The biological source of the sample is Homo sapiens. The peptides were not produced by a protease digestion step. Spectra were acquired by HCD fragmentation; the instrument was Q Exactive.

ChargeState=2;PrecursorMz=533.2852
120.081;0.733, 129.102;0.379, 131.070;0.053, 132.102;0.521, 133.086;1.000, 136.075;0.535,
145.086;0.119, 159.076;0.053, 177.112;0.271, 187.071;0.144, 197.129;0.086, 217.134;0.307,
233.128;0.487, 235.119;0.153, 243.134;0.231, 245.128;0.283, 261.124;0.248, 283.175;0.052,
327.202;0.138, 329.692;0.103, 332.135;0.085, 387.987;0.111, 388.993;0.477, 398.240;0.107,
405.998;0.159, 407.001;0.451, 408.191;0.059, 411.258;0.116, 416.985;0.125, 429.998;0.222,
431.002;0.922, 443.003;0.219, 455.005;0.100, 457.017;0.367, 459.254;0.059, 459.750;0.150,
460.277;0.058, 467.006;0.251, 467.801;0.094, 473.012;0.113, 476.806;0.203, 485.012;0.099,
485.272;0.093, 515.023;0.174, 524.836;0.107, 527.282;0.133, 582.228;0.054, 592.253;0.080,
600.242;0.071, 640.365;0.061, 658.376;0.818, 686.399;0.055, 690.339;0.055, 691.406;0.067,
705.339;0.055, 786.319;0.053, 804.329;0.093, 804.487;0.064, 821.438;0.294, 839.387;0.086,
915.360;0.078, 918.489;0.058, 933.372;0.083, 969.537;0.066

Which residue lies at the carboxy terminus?
Leucine or isoleucine, i.e. L/I.

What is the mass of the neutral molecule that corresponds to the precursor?
1064.556 Da, calculated as (m/z − 1.00728) × 2.

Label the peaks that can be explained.
y6 658.376
imm. F 120.081
imm. Y 136.075
y1 132.102
a2 217.134
y7 821.438
b2 245.128
y2-18 243.134
y8^2 459.750
int(PTK) 327.202
int(PTKAE) 527.282
int(PTKA) 398.240
y6^2 329.692
y6-18 640.365
b3 408.191
y8 918.489
y4 460.277

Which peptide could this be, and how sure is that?
FPYPTKAEL
Reliability: 99%
Lower-ranked matches: nothing close

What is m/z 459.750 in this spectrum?
Ion y8^2 is the peak at m/z 459.750: the last 8 residues (PYPTKAEL), charge 2+.

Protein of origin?
Zinc fingers and homeoboxes protein 3 (ZHX3, Q9H4I2), residues 326 to 334.